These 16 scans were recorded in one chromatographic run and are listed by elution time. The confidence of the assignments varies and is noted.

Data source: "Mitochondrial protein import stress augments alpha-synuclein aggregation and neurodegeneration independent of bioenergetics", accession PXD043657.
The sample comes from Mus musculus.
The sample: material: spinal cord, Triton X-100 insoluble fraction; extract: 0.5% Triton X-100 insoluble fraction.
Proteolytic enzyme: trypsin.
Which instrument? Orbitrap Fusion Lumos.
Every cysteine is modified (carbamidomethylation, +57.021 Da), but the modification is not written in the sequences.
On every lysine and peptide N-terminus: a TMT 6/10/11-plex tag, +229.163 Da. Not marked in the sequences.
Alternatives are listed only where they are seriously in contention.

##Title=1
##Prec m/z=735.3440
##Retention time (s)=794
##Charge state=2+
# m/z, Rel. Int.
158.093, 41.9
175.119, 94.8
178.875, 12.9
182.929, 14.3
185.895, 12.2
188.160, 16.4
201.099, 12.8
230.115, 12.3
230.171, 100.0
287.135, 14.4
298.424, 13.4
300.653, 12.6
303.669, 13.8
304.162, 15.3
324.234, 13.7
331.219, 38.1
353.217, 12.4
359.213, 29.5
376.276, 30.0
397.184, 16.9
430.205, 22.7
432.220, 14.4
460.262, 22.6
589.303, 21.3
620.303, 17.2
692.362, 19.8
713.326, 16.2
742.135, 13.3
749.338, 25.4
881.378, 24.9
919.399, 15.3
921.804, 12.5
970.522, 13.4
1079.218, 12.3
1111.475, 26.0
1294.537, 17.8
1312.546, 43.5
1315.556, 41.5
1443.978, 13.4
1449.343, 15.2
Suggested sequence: ETECTSTQER [0.99]
Elemental formula: C54[13C]4H97N16[15N]O25S; Explained intensity: 55%; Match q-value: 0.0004; Protein: Neutrophilic granule protein (Ngp, O08692); Residues: 73-82
Matched peaks: 230.171 [whole tag], 175.119 [y1], 158.093 [y1-NH3], 331.219 [a1], 359.213 [b1], 1111.475 [y9], 749.338 [b4], 881.378 [y7], 460.262 [b2], 589.303 [b3], 620.303 [y5], 304.162 [y2], 919.399 [b6-H2O], 432.220 [y3], 287.135 [y2-NH3], 230.115 [internal-TQ]

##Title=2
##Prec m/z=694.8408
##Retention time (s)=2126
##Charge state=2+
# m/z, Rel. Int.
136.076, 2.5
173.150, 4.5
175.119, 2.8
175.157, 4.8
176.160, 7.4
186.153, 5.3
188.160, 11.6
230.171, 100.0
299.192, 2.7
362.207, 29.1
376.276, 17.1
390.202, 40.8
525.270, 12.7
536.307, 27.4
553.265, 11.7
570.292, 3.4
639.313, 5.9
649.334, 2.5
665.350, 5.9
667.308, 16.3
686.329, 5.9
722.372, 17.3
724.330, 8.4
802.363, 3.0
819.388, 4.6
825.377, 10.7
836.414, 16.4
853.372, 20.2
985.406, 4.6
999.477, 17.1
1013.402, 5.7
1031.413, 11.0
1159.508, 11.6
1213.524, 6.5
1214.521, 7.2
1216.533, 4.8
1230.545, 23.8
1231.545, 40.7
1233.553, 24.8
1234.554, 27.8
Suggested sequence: CYNGECK [0.99]
Elemental formula: C52[13C]8H95N13[15N]2O18S2; Explained intensity: 65%; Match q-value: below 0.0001; Protein: Disintegrin and metalloproteinase domain-containing protein 23 (Adam23, Q9R1V7); Residues: 596-602
Matched peaks: 230.171 [whole tag], 390.202 [b1], 362.207 [a1], 536.307 [y2], 853.372 [b5], 722.372 [y4], 999.477 [y6], 376.276 [y1], 836.414 [y5], 667.308 [b3], 525.270 [a2], 553.265 [b2], 825.377 [a5], 724.330 [b4], 686.329 [p-NH3²⁺], 665.350 [y3], 639.313 [a3], 1013.402 [b6], 985.406 [a6], 819.388 [y5-NH3], 136.076 [imm Y]

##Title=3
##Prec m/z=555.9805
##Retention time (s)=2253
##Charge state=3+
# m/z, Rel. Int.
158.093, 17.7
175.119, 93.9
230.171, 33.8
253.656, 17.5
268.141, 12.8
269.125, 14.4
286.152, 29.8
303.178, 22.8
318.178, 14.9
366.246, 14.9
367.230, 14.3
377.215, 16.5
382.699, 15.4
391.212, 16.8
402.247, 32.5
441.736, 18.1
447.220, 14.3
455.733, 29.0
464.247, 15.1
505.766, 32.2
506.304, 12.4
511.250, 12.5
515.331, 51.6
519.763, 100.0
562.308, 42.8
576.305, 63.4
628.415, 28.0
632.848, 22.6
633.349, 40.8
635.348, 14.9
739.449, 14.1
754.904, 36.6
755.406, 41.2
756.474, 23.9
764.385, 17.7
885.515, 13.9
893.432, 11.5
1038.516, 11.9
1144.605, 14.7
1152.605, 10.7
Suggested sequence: HREEEQLLVQR [0.99]
Elemental formula: C68[13C]4H121N22[15N]O22; Explained intensity: 71%; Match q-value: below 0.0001; Protein: Protein bassoon (Bsn, O88737); Residues: 2412-2422
Matched peaks: 519.763 [b6²⁺], 175.119 [y1], 576.305 [b7²⁺], 515.331 [y4], 230.171 [whole tag], 402.247 [y3], 286.152 [y2-NH3], 455.733 [b5²⁺], 628.415 [y5], 756.474 [y6], 303.178 [y2], 632.848 [b8²⁺], 158.093 [y1-NH3], 764.385 [b4-NH3], 253.656 [b2-NH3²⁺], 391.212 [b4²⁺], 382.699 [b4-NH3²⁺], 635.348 [b3-NH3], 318.178 [b3-NH3²⁺], 447.220 [b5-NH3²⁺], 367.230 [b1], 739.449 [y6-NH3], 885.515 [y7], 511.250 [b6-NH3²⁺], 506.304 [b2-NH3], 1038.516 [b6], 893.432 [b5-NH3]

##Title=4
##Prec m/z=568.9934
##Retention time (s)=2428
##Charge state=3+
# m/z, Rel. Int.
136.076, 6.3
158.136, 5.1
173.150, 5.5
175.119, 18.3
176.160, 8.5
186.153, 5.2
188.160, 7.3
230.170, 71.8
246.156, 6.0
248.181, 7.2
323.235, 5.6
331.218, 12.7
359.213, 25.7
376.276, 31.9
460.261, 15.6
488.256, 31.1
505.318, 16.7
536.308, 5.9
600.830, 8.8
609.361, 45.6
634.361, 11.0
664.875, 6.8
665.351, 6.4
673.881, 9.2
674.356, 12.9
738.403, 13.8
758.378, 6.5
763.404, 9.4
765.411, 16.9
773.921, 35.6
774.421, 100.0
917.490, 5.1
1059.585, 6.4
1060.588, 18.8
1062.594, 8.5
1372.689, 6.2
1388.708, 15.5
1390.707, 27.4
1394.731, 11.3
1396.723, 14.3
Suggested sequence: EEPKEEEK [0.99]
Elemental formula: C66[13C]12H128N13[15N]3O25; Explained intensity: 45%; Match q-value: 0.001; Protein: Synaptotagmin-1 (Syt1, P46096); Residues: 134-141
Matched peaks: 230.170 [whole tag], 609.361 [y6²⁺], 376.276 [y1], 488.256 [b2], 359.213 [b1], 505.318 [y2], 460.261 [a2], 331.218 [a1], 634.361 [y3], 763.404 [y4], 673.881 [y7²⁺], 600.830 [b6²⁺], 664.875 [y7-H2O²⁺], 665.351 [b7²⁺], 536.308 [b5²⁺]

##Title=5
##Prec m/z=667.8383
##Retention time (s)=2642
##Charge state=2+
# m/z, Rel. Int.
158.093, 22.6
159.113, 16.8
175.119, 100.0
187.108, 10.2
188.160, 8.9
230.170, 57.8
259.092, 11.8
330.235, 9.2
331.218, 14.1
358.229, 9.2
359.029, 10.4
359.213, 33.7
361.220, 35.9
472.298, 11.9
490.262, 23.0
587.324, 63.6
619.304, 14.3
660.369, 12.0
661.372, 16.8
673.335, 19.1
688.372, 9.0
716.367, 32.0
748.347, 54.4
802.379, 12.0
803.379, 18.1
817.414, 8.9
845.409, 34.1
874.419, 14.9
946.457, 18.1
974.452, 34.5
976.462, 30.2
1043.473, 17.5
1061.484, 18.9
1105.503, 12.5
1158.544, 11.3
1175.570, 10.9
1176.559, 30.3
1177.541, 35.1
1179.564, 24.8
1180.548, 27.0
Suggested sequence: ELDEEESVR [0.99]
Elemental formula: C52[13C]4H92N13[15N]O23; Explained intensity: 70%; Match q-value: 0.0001; Protein: KIF-binding protein (Kifbp, Q6ZPU9); Residues: 347-355
Matched peaks: 175.119 [y1], 587.324 [b3], 230.170 [whole tag], 748.347 [y6], 361.220 [y3], 974.452 [b6], 845.409 [b5], 359.213 [b1], 716.367 [b4], 976.462 [y8], 490.262 [y4], 158.093 [y1-NH3], 1061.484 [b7], 946.457 [a6], 1043.473 [b7-H2O], 159.113 [internal-SV-CO], 619.304 [y5], 331.218 [a1], 472.298 [b2], 259.092 [internal-EE], 187.108 [internal-SV], 688.372 [a4], 817.414 [a5]

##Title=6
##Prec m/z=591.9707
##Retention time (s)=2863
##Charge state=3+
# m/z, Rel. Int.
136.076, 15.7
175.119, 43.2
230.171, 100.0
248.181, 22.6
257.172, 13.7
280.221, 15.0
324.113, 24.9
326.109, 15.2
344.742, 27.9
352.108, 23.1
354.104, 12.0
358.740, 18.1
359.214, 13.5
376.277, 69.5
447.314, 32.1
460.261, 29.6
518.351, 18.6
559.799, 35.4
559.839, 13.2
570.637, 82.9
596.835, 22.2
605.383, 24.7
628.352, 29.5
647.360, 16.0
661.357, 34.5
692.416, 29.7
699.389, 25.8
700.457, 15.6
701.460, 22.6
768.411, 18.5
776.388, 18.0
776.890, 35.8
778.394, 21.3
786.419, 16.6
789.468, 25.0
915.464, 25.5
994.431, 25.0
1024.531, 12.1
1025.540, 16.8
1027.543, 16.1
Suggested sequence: KEPYSEEM[+15.9949]MR [0.50]; KEPYSEEMM[+15.9949]R [0.35]
Same sequence; the site is what is uncertain.
Protein: Tight junction protein 1 (Tjp1, P39447); Residues: 1005-1014
Matched peaks (best match): 230.171 [whole tag], 570.637 [p-CH4SO³⁺], 175.119 [y1], 661.357 [b7²⁺], 994.431 [y8-CH4SO], 596.835 [b6²⁺], 358.740 [b2²⁺], 136.076 [imm Y]

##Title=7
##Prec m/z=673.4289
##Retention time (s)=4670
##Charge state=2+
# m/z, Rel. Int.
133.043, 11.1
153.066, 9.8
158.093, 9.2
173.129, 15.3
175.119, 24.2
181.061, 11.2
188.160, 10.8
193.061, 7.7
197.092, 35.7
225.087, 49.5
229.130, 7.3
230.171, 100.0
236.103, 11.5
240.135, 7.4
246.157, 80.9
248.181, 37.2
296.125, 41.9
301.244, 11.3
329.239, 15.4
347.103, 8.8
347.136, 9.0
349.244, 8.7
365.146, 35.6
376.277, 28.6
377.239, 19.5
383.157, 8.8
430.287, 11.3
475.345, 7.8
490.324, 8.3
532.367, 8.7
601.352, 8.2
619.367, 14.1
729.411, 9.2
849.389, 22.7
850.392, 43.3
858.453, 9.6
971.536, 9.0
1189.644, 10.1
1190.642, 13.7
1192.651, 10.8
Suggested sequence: VTIAEQVK [0.90]
Elemental formula: C55[13C]8H110N12[15N]2O17; Explained intensity: 22%; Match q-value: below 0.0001; Protein: Dystrophin-related protein 2 (Drp2, Q05AA6); Residues: 598-605
Matched peaks: 230.171 [whole tag], 376.277 [y1], 329.239 [b1], 430.287 [b2], 301.244 [a1], 475.345 [y2]

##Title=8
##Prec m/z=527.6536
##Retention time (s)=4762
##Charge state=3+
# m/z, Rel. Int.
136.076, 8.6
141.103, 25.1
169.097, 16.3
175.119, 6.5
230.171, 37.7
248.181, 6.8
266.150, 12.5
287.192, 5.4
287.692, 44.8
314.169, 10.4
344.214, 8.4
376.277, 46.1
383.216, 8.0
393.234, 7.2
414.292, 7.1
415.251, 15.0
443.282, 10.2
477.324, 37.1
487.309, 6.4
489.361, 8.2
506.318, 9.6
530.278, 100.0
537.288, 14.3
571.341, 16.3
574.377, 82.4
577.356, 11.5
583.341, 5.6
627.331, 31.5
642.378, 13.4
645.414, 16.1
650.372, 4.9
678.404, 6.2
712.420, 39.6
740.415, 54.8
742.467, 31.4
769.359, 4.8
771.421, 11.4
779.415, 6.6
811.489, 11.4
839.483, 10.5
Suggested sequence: GQDPLVPAPTK [0.99]
Elemental formula: C66[13C]8H123N15[15N]2O20; Explained intensity: 76%; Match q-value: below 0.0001; Protein: Microtubule-associated protein 6 (Map6, Q7TSJ2); Residues: 852-862
Matched peaks: 530.278 [b3], 574.377 [y3], 740.415 [b5], 376.277 [y1], 287.692 [y3²⁺], 712.420 [a5], 230.171 [whole tag], 477.324 [y2], 627.331 [b4], 742.467 [y5], 141.103 [internal-PA-CO], 169.097 [internal-PA], 645.414 [y4], 415.251 [b2], 266.150 [internal-PAP], 811.489 [a6], 839.483 [b6], 287.192 [b1]

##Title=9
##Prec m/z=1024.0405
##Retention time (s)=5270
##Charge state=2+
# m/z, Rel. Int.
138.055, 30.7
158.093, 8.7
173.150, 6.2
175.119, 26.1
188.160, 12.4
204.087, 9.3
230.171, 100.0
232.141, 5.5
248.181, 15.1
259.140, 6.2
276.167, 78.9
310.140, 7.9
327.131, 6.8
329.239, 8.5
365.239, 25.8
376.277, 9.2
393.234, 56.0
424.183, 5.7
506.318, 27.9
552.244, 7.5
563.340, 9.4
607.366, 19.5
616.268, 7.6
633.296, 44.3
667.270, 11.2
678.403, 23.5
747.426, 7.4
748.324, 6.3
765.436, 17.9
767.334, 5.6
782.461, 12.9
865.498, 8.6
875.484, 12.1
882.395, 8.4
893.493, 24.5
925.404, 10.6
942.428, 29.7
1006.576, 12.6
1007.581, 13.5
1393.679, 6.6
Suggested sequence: YLTASQLVPPDNQDTR [0.99]
Elemental formula: C86[13C]4H144N23[15N]O30; Explained intensity: 81%; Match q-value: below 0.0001; Protein: Phosphatidylinositol 4-kinase alpha (Pi4ka, E9Q3L2); Residues: 1423-1438
Matched peaks: 230.171 [whole tag], 276.167 [y2], 393.234 [b1], 633.296 [y5], 942.428 [y8], 506.318 [b2], 175.119 [y1], 365.239 [a1], 893.493 [b6], 678.403 [b4], 607.366 [b3], 765.436 [b5], 1007.581 [b7 13C], 1006.576 [b7], 875.484 [b6-H2O], 667.270 [internal-PPDNQD], 925.404 [y8-NH3], 158.093 [y1-NH3], 865.498 [a6], 310.140 [internal-PPD], 616.268 [y5-NH3], 552.244 [internal-PPDNQ], 747.426 [b5-H2O], 327.131 [internal-PDN], 748.324 [y6], 259.140 [y2-NH3], 424.183 [internal-PPDN]

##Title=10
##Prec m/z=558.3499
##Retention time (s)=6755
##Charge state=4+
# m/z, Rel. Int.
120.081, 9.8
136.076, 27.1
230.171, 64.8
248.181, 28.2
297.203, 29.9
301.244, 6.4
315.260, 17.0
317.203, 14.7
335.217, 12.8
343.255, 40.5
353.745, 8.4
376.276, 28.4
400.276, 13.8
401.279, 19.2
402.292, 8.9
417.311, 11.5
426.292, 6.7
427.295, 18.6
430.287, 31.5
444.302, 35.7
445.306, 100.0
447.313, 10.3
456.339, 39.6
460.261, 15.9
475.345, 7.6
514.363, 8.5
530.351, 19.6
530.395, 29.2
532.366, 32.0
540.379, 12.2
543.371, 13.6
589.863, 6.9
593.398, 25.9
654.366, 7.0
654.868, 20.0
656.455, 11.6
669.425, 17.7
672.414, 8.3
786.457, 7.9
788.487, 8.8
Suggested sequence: ILHLLTQEALSIHGVK [0.99]
Elemental formula: C97[13C]8H178N24[15N]2O26; Explained intensity: 42%; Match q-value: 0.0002; Protein: Delta-1-pyrroline-5-carboxylate synthase (Aldh18a1, Q9Z110); Residues: 515-530
Matched peaks: 230.171 [whole tag], 343.255 [b1], 456.339 [b2], 532.366 [y3], 297.203 [b3²⁺], 376.276 [y1], 593.398 [b3], 401.279 [b5-H2O²⁺], 669.425 [y4], 315.260 [a1], 335.217 [y4²⁺], 353.745 [b4²⁺], 672.414 [b10-H2O²⁺], 475.345 [y2]

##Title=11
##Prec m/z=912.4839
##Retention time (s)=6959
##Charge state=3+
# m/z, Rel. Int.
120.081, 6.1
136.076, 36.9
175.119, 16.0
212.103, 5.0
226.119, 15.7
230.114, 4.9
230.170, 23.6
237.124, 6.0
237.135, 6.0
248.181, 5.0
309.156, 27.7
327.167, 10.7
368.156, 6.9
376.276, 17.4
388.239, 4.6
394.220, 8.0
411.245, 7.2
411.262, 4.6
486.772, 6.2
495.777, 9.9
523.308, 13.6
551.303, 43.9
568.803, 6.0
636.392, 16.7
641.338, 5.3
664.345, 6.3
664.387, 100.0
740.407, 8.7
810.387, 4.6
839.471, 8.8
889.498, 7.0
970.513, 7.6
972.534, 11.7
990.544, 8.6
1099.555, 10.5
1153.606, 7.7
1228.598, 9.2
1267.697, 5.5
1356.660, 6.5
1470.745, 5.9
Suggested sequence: GTYLPQTYIIQEEMVVTEHVR [0.99]
Elemental formula: C120[13C]4H196N29[15N]O37S; Explained intensity: 84%; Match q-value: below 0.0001; Protein: Integral membrane protein 2C (Itm2c, Q91VK4); Residues: 191-211
Matched peaks: 664.387 [b4], 551.303 [b3], 136.076 [imm Y], 309.156 [internal-PQT-H2O], 230.170 [whole tag], 636.392 [a4], 175.119 [y1], 226.119 [internal-PQ], 523.308 [a3], 972.534 [b7-H2O], 327.167 [internal-PQT], 1099.555 [y9], 1228.598 [y10], 839.471 [y7], 740.407 [y6], 990.544 [b7], 394.220 [y3-NH3], 1153.606 [b8], 970.513 [y8], 411.245 [y3], 889.498 [b6], 368.156 [internal-TEH], 1356.660 [y11], 237.135 [internal-HV], 641.338 [y5], 212.103 [internal-QT-H2O], 230.114 [internal-QT], 388.239 [b2]

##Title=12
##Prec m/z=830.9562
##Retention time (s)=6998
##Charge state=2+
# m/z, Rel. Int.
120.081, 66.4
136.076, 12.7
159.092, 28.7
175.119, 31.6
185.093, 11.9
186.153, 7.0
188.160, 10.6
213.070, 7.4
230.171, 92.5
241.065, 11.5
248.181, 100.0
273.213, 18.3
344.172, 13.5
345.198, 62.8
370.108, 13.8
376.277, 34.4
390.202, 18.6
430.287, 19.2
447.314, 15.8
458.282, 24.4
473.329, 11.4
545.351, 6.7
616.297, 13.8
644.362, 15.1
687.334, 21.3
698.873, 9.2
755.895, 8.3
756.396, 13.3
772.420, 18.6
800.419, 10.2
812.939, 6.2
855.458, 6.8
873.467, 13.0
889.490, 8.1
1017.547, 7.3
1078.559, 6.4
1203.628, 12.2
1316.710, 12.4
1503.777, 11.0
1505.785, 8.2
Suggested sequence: DIWQTVGSALWR [0.99]
Elemental formula: C74[13C]4H118N19[15N]O20; Explained intensity: 45%; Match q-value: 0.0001; Protein: MKIAA0225 protein (Nup205, Q6ZQG1); Residues: 78-89
Matched peaks: 230.171 [whole tag], 345.198 [b1], 175.119 [y1], 159.092 [imm W], 458.282 [b2], 430.287 [a2], 772.420 [b4], 644.362 [b3], 344.172 [y2-NH3], 873.467 [b5], 1316.710 [y11], 1203.628 [y10], 889.490 [y8], 1017.547 [y9], 855.458 [b5-H2O]

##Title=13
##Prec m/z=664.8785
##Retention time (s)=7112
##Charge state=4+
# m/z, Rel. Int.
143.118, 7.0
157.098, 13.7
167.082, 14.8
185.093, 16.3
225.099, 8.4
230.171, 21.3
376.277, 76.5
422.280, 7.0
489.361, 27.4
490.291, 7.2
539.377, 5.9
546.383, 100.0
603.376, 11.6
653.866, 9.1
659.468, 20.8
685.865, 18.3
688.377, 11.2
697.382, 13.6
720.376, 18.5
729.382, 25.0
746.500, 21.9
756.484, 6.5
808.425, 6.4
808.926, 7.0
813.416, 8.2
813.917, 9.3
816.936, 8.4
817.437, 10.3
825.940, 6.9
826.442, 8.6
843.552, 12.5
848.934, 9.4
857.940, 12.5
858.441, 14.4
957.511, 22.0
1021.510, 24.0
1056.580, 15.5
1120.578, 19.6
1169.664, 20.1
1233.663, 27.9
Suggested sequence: M[+15.9949]LISSEDVLHSWAVPSLGLK [0.99]
Elemental formula: C115[13C]8H200N26[15N]2O34S; Explained intensity: 87%; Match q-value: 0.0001
Matched peaks: 546.383 [y3], 376.277 [y1], 1233.663 [b9], 489.361 [y2], 729.382 [b11²⁺], 1021.510 [b7], 957.511 [b7-CH4SO], 746.500 [y5], 230.171 [whole tag], 659.468 [y4], 1169.664 [b9-CH4SO], 1120.578 [b8], 720.376 [b11-H2O²⁺], 685.865 [b10²⁺], 185.093 [internal-PS], 1056.580 [b8-CH4SO], 167.082 [internal-PS-H2O], 858.441 [b13²⁺ 13C], 157.098 [internal-PS-CO], 843.552 [y6], 857.940 [b13²⁺], 603.376 [b3], 848.934 [b13-H2O²⁺], 813.917 [b12-H2O²⁺ 13C], 225.099 [internal-HS], 813.416 [b12-H2O²⁺], 490.291 [b2], 422.280 [y6²⁺], 539.377 [b3-CH4SO]

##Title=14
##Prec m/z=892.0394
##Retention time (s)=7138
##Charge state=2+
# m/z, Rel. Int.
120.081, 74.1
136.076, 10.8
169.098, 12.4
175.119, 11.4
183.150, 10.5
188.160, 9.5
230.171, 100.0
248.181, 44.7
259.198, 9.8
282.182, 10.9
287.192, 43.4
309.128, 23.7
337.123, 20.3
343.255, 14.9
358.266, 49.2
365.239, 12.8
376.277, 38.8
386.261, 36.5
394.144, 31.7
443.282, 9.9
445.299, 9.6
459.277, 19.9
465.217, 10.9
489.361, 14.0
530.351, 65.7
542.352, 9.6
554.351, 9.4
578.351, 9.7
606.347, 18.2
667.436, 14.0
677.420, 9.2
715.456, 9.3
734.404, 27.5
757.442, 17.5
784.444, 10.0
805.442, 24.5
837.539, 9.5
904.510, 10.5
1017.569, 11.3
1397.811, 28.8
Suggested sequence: GVPALVALVASSQSVR [0.90]
Elemental formula: C76[13C]4H140N21[15N]O23; Explained intensity: 37%; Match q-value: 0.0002; Protein: Splicing regulator ARVCF (Arvcf, P98203); Residues: 803-818
Matched peaks: 230.171 [whole tag], 358.266 [a2], 287.192 [b1], 386.261 [b2], 1397.811 [y14], 667.436 [b5], 175.119 [y1], 1017.569 [y10], 282.182 [internal-PAL], 259.198 [a1], 837.539 [b7], 554.351 [b4]

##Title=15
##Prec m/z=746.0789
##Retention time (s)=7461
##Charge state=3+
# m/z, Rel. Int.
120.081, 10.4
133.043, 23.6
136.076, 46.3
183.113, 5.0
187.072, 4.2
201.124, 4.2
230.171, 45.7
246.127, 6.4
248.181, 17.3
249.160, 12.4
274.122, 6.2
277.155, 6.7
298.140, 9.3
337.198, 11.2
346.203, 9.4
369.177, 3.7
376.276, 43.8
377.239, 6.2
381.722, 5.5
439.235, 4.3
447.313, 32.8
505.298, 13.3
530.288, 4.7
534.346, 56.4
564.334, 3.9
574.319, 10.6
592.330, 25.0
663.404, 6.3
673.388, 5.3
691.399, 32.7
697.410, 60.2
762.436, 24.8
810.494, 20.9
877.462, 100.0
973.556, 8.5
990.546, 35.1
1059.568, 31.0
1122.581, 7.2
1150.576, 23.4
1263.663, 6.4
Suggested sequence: FQSVADLCLYLYSAK [0.99]
Elemental formula: C98[13C]8H164N20[15N]2O28S; Explained intensity: 87%; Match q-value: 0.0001; Protein: Glycine--tRNA ligase (Gars1, Q9CZD3); Residues: 355-369
Matched peaks: 877.462 [b6], 697.410 [y4], 534.346 [y3], 136.076 [imm Y], 230.171 [whole tag], 376.276 [y1], 990.546 [b7], 447.313 [y2], 691.399 [b4], 592.330 [b3], 762.436 [b5], 133.043 [imm C(cam)], 1150.576 [b8], 810.494 [y5], 505.298 [b2], 249.160 [internal-LY-CO], 574.319 [b3-H2O], 120.081 [imm F], 973.556 [y6], 1122.581 [a8], 277.155 [internal-LY], 246.127 [internal-LC-CO], 1263.663 [b9], 663.404 [a4], 377.239 [b1], 274.122 [internal-LC], 673.388 [b4-H2O], 187.072 [internal-AD], 564.334 [a3]

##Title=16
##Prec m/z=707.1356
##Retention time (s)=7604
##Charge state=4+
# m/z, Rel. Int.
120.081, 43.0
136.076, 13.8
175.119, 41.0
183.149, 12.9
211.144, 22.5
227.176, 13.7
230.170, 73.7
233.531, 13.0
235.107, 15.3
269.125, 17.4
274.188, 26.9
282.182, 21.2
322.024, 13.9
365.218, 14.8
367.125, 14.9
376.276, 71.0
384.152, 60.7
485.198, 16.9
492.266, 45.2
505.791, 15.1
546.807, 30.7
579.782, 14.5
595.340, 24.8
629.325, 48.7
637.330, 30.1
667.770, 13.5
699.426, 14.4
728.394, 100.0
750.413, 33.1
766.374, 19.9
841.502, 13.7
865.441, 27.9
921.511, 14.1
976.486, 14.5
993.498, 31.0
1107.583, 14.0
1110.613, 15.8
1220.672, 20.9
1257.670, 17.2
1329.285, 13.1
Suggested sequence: FDHVPLATPNGDILIQDLSFEVR [0.90]
Elemental formula: C126[13C]4H202N31[15N]O38; Explained intensity: 66%; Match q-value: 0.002; Protein: ATP-binding cassette sub-family D member 3 (Abcd3, P55096); Residues: 442-464
Matched peaks: 728.394 [b4], 230.170 [whole tag], 384.152 [internal-PNGD], 629.325 [b3], 492.266 [b2], 120.081 [imm F], 175.119 [y1], 750.413 [y6], 993.498 [y8], 546.807 [b8-H2O²⁺], 637.330 [y5], 865.441 [y7], 274.188 [y2], 211.144 [internal-PL], 282.182 [internal-PLA], 269.125 [internal-PNG], 1110.613 [b8], 235.107 [internal-SF], 227.176 [internal-IL], 183.149 [internal-PL-CO]